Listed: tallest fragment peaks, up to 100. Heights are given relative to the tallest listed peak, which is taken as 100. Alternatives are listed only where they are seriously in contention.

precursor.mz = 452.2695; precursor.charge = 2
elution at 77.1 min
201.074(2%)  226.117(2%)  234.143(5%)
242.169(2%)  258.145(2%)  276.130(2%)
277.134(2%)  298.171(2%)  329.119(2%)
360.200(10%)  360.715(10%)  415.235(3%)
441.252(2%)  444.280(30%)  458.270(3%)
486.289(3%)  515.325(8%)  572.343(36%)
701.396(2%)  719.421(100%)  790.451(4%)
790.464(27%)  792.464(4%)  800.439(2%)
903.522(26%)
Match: LAFGAPISK, 0.99
Monoisotopic mass: 902.5226 Da
Neutral mass: 902.524 Da
Marked peaks:
ion	m/z
y2	234.143
y4	444.280
y5	515.325
y6	572.343
y7	719.421
y8	790.451
y7-H2O	701.396

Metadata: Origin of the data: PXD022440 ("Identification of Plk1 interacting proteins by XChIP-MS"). Species sampled: Xenopus laevis. Conditions of this sample: material: chromatin immunoprecipitate from sperm nuclei replicated in egg extract; extract: formaldehyde cross-linked chromatin immunoprecipitation, in-gel tryptic digest. Protein digestion was performed with trypsin. Analysis was carried out on TripleTOF 4600.